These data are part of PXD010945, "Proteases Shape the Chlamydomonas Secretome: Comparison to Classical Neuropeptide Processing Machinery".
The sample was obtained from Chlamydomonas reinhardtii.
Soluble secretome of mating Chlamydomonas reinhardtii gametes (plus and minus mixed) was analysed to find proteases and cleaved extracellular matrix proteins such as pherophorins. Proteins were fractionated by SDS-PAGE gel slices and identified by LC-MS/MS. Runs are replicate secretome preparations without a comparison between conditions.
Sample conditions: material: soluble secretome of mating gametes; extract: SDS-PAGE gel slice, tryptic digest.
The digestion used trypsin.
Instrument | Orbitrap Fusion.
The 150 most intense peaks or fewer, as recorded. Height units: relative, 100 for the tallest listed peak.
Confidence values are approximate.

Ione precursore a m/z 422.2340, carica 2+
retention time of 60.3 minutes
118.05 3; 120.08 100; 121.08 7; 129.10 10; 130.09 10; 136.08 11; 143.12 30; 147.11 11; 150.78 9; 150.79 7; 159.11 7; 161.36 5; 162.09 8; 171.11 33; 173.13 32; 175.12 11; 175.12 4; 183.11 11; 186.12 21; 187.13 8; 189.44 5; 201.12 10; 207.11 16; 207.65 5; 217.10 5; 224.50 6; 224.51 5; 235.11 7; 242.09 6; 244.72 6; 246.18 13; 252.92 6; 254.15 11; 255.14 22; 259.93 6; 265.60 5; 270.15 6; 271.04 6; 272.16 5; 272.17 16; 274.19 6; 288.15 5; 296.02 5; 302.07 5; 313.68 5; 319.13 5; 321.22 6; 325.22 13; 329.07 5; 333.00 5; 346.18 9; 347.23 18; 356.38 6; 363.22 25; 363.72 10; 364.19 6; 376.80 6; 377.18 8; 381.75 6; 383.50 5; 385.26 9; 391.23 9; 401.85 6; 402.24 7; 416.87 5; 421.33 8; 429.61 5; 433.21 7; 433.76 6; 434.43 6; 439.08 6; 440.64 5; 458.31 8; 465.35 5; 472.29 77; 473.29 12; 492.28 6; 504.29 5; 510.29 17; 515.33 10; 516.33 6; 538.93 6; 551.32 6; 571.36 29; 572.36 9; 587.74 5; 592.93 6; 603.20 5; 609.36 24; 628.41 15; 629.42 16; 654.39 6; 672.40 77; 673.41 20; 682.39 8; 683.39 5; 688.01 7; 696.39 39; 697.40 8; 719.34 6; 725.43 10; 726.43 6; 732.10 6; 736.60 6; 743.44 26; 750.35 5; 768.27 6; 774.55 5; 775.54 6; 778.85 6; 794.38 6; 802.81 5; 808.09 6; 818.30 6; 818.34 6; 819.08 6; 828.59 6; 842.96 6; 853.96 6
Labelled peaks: 147.11 [y1 +K]; 246.18 [y2 +V]; 347.23 [y3 +T]; 510.29 [y4 +Y]; 609.36 [y5 +V]; 696.39 [y6 +S]; 235.11 [b2 +FS]; 129.10 [y1-H2O]; 130.09 [y1-NH3]; 492.28 [y4-H2O]; 207.11 [a2]; 346.18 [VYT-H2O internal]; 364.19 [VYT internal]; 120.08 [imm(F)]; 136.08 [imm(Y)]; 121.08 [imm(F) iso1]; 697.40 [y6 iso1]
Likeliest peptide: FSVYTVK
Probability: 0.99
Modifications: none
Molecular formula: C41H62N8O11
Share of listed intensity explained: 24%
Bond coverage: 6 of 6
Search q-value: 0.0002
Source protein: Uncharacterized protein (CHLRE_10g439900v5, A0A2K3DAF7)
Protein positions: 232-238
Species: Chlamydomonas reinhardtii
Neutral mass: 842.453 Da
Order not fixed by the main ion series: none